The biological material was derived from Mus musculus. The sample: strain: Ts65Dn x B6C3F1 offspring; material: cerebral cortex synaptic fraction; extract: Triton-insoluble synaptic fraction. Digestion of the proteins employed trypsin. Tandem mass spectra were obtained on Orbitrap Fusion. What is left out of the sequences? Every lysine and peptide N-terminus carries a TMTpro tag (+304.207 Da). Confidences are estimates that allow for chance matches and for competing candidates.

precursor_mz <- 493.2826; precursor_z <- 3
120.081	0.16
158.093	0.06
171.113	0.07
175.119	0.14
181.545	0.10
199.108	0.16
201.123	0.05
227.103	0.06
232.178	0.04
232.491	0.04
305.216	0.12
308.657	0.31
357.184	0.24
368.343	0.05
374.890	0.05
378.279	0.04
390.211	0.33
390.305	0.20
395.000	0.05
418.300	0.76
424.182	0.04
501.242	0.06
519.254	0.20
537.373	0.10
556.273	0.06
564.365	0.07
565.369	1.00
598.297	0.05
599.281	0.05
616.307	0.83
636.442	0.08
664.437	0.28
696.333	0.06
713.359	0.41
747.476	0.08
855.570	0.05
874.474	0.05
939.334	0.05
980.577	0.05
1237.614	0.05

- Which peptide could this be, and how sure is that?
  1. LFVTPPEGSAR - 99%

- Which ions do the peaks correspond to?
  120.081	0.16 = imm F
158.093	0.06 = y1-NH3
171.113	0.07 = TP-CO internal
175.119	0.14 = y1
181.545	0.10 = unassigned
199.108	0.16 = TP internal
201.123	0.05 = VT internal
227.103	0.06 = PE internal
232.178	0.04 = unassigned
232.491	0.04 = unassigned
305.216	0.12 = cleaved tag
308.657	0.31 = y6^2
357.184	0.24 = y7^2
368.343	0.05 = unassigned
374.890	0.05 = unassigned
378.279	0.04 = unassigned
390.211	0.33 = y4
390.305	0.20 = a1
395.000	0.05 = unassigned
418.300	0.76 = b1
424.182	0.04 = unassigned
501.242	0.06 = y5-H2O
519.254	0.20 = y5
537.373	0.10 = a2
556.273	0.06 = unassigned
564.365	0.07 = unassigned
565.369	1.00 = b2
598.297	0.05 = y6-H2O
599.281	0.05 = y6-NH3
616.307	0.83 = y6
636.442	0.08 = a3
664.437	0.28 = b3
696.333	0.06 = y7-NH3
713.359	0.41 = y7
747.476	0.08 = b4-H2O
855.570	0.05 = unassigned
874.474	0.05 = unassigned
939.334	0.05 = unassigned
980.577	0.05 = unassigned
1237.614	0.05 = unassigned

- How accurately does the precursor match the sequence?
  The deviation from the calculated m/z of 493.2826 is -0.1 ppm.

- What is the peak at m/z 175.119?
  Ion y1 is the peak at m/z 175.119: the last residue (R), charge 1+.

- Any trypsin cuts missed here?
  No, none.